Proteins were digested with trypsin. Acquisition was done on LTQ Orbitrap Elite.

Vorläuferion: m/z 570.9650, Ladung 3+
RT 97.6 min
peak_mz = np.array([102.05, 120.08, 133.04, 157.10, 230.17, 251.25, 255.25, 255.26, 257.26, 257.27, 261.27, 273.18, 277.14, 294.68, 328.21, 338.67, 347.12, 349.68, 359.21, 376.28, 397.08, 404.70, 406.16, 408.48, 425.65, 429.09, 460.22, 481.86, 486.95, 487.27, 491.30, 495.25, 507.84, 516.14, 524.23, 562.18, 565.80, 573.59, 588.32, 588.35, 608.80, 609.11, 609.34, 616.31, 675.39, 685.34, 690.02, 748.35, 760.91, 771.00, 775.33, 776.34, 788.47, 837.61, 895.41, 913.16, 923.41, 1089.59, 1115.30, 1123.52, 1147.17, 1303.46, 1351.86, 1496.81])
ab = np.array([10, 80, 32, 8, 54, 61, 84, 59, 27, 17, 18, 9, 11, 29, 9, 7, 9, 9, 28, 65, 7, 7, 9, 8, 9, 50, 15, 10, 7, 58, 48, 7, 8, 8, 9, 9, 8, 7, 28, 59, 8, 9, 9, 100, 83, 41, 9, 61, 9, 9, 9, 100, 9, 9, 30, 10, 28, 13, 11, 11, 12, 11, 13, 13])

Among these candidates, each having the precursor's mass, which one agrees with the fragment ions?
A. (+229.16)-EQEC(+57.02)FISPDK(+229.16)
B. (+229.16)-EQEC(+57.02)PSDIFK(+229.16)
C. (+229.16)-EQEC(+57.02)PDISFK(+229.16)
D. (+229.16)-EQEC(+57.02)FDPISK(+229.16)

Answer: A
The b and y ions that match come to 12 for A, 5 for B, 5 for C and 7 for D.

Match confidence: almost certain
Assignments:
376.28 → y1
491.30 → y2
588.35 → y3
294.68 → y3++
675.39 → y4
788.47 → y5
359.21 → b1
487.27 → b2
616.31 → b3
776.34 → b4
923.41 → b5
1123.52 → b7
588.32 → a3
748.35 → a4
895.41 → a5
102.05 → imm. E
120.08 → imm. F
133.04 → imm. C(cam)
230.17 → whole tag